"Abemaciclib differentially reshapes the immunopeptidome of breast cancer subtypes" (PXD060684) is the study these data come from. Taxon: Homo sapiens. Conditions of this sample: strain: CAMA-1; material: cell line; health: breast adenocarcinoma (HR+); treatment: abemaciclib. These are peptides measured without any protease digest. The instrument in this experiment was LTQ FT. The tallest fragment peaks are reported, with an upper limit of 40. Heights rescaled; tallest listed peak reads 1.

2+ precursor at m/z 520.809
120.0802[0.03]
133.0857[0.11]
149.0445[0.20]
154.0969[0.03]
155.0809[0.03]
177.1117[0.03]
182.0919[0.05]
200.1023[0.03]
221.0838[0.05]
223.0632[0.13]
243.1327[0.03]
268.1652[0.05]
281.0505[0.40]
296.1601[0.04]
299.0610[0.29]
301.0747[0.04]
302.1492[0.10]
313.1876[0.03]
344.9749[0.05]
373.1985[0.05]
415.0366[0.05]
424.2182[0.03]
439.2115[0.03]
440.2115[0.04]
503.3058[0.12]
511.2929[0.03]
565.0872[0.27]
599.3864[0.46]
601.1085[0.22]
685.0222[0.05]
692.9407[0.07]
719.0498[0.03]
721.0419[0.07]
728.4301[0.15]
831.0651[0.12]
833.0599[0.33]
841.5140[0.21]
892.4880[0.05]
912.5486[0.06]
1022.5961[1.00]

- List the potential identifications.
  QAIEPRITL
Certainty: high, 99%

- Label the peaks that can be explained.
  b2-H2O = 182.0919 | b2 = 200.1023 | b3-NH3 = 296.1601 | b3 = 313.1876 | b4-H2O = 424.2182 | y5 = 599.3864 | y6 = 728.4301 | y7 = 841.5140 | b8-NH3 = 892.4880 | y8 = 912.5486

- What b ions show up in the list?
  b2 and b3.

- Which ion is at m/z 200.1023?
  m/z 200.1023 = b2; the first 2 residues (QA), charge 1+.

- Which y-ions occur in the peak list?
  y5, y6, y7 and y8.